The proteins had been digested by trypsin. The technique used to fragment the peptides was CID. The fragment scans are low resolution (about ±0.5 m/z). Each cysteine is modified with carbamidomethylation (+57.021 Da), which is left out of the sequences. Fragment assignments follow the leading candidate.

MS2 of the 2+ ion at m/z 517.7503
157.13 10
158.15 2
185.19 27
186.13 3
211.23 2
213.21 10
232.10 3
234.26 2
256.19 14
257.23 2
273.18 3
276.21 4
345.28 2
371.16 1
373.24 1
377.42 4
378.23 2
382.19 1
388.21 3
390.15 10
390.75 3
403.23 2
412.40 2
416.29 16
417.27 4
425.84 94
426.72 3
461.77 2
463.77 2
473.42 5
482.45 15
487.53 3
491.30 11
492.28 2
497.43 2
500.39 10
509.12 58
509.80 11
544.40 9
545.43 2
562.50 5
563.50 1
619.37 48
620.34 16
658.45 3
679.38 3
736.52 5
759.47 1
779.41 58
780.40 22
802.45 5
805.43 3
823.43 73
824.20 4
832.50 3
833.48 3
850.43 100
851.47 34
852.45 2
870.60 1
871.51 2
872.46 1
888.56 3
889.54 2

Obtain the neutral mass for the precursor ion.
1033.486 Da, where the mass equals 2 times (m/z − 1.00728).

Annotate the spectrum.
276.21 y2 +EK | 377.42 y3 +T | 491.30 y4 +N | 619.37 y6 +GA | 779.41 y7 +C | 390.15 y7++ | 850.43 y8 +A | 425.84 y8++ | 482.45 y9++ +L | 185.19 b2 +AL | 256.19 b3 +A | 416.29 b4 +C | 544.40 b6 +GA | 658.45 b7 +N | 888.56 b9 +TE | 832.50 y8-H2O | 833.48 y8-NH3 | 157.13 a2 | 388.21 a4 | 509.12 precursor-H2O++ | 417.27 b4 iso1 | 492.28 y4 iso1 | 545.43 b6 iso1 | 620.34 y6 iso1 | 780.40 y7 iso1 | 851.47 y8 iso1 | 889.54 b9 iso1

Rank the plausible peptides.
ALACGANTEK - 0.99

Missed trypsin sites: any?
None were missed.

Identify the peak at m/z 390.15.
The peak at m/z 390.15 is the ion y7++, which here means the last 7 residues (CGANTEK), charge 2+.